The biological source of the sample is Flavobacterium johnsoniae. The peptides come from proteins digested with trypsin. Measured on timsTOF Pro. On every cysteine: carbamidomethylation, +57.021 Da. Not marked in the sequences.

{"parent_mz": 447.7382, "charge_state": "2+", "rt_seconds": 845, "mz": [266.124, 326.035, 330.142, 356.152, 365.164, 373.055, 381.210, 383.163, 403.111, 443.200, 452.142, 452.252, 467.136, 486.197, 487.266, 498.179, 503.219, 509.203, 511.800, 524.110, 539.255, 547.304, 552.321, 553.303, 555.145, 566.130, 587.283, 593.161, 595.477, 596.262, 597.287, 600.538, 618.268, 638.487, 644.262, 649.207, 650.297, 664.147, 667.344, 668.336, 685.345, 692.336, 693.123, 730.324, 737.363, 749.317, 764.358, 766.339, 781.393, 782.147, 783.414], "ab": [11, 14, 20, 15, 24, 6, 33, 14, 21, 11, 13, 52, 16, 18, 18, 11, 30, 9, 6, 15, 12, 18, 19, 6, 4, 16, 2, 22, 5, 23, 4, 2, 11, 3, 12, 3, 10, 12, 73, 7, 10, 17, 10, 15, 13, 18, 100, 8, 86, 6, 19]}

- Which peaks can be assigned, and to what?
  381.21  y3
452.25  y4
553.30  y5
667.34  y6
781.39  y7
764.36  y7-NH3
330.14  internal NNT

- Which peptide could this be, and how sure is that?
  1. INNTASFK [0.99]

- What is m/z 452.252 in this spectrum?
  m/z 452.252: y4, the last 4 residues (ASFK), charge 1+.

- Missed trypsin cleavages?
  Zero missed sites.